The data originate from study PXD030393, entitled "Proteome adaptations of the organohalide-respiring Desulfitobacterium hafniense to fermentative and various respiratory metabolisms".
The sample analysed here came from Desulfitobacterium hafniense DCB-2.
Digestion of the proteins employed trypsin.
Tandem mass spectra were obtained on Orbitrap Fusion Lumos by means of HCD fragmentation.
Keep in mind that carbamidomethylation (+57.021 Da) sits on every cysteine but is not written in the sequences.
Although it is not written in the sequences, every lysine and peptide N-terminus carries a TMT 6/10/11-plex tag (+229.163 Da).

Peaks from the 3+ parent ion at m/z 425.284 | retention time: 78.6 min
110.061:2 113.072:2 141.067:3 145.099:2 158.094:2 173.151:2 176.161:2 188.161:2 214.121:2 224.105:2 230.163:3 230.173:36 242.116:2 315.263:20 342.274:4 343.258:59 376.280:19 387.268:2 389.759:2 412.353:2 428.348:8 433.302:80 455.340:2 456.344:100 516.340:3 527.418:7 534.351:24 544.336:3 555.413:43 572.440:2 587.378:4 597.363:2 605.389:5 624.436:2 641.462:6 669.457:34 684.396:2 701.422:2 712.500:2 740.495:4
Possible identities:
#1 ILVNATGK (99%)
Formula: C52[13C]8H106N12[15N]2O15; Calculated mass: 1272.8171 Da; Share of listed intensity explained: 91%; Species: Desulfitobacterium hafniense; Observed mass: 1272.830 Da; Order not fixed by the main ion series: none
Peak identities:
110.061 2 ?
113.072 2 ?
141.067 3 ?
145.099 2 ?
158.094 2 ?
173.151 2 ?
176.161 2 ?
188.161 2 ?
214.121 2 internal VN
224.105 2 ?
230.163 3 ?
230.173 36 whole tag
242.116 2 ?
315.263 20 a1
342.274 4 ?
343.258 59 b1
376.280 19 y1
387.268 2 ?
389.759 2 ?
412.353 2 ?
428.348 8 a2
433.302 80 y2
455.340 2 ?
456.344 100 b2
516.340 3 y3-H2O
527.418 7 a3
534.351 24 y3
544.336 3 ?
555.413 43 b3
572.440 2 ?
587.378 4 y4-H2O
597.363 2 ?
605.389 5 y4
624.436 2 ?
641.462 6 a4
669.457 34 b4
684.396 2 ?
701.422 2 y5-H2O
712.500 2 a5
740.495 4 b5